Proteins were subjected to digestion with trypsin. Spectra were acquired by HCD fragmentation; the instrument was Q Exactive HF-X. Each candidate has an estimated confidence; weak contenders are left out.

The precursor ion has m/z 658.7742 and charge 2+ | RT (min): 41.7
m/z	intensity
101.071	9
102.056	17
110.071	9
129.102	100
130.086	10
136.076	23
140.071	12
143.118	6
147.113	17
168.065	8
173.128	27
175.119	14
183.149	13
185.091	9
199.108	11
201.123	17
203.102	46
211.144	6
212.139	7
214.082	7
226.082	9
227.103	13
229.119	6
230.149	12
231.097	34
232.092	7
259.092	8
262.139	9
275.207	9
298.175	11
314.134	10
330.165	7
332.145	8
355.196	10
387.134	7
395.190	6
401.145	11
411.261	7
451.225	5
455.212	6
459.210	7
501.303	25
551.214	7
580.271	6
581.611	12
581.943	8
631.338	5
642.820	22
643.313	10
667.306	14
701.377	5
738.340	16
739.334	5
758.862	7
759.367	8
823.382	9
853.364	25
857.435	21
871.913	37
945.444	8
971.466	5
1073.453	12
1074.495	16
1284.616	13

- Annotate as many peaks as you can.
  175.119	y1+
451.225	y3+
580.271	y4+
667.306	y5+
738.340	y6+
853.364	y7+
1073.453	y9+
226.082	b2-H2O+
102.056	a1+
136.076	imm(Y)

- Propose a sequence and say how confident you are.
  ENGYDASEFER
ID confidence: 99%
Alternatives: n/a
Further peaks fit a co-eluting peptide: TETVEEPIEDEAEPEKK/3 at m/z 658.31, with y1+ 147.113, b2+ 231.097, y2+ 275.207, b3+ 332.145, y4+ 501.303, y6+ 701.377, y8+ 945.444, y9+ 1074.495